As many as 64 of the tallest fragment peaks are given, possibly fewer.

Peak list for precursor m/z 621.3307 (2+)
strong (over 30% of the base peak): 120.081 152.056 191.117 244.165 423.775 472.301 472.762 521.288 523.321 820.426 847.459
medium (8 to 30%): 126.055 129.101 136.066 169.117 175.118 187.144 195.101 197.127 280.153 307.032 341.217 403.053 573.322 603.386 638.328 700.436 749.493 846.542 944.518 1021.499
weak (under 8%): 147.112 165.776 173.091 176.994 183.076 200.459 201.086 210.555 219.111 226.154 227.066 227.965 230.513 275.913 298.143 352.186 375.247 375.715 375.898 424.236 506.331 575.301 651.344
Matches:
1) EAPPPVLLT(ph)PK (confidence 0.99)
Cleavages seen: 6 of 10
Measured neutral mass: 1240.647 Da
Stretches of unproven order: E1-A2, P5-V6, L7-T9
Labelled peaks: 129.101 y1-H2O | 147.112 y1 | 173.091 a2 | 183.076 b2-H2O | 197.127 int PV | 201.086 b2 | 226.154 y2-H2O | 244.165 y2 | 375.247 y7-H3PO4²⁺ | 423.775 y8-H3PO4²⁺ | 424.236 y7²⁺ | 472.301 y9-H3PO4²⁺ | 472.762 y8²⁺ | 521.288 y9²⁺ | 651.344 y5 | 749.493 y7-H3PO4 | 846.542 y8-H3PO4 | 847.459 y7 | 944.518 y8

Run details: Organism: Homo sapiens. Conditions of this sample: material: cancer cell line. Enzyme used for proteolysis: trypsin. Spectra were acquired on Q Exactive Plus.